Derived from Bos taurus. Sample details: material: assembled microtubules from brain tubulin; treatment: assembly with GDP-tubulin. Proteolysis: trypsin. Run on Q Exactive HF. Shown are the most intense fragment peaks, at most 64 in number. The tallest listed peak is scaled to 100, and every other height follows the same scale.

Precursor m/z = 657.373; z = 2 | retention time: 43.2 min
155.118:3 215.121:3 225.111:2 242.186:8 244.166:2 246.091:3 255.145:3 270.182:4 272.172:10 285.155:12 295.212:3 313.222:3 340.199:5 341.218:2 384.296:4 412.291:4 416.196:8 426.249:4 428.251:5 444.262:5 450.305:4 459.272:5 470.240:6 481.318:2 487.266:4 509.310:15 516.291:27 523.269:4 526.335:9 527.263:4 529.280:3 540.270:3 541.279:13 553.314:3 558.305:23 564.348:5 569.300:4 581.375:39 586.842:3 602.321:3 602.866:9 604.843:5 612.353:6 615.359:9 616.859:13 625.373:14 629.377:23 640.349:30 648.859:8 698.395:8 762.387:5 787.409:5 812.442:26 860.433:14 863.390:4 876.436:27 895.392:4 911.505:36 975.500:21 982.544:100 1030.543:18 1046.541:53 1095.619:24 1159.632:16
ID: (+26.02)-KLAVNM(+15.99)VPFPR
Estimated confidence: moderate, 80%
Other possibilities: other [very weak, 20%]
Precursor neutral mass: 1312.731 Da
Marked peaks:
ion	m/z
y2	272.172
y4	516.291
y5	615.359
y6	762.387
y7	876.436
y8	975.500
y9	1046.541
y10	1159.632
b1	155.118
y2-NH3	255.145
y6-CH4SO	698.395
y7-CH4SO	812.442
y8-CH4SO	911.505
y9-CH4SO	982.544
precursor-CH4SO^2	625.373
precursor-NH3^2	648.859
int AVN	285.155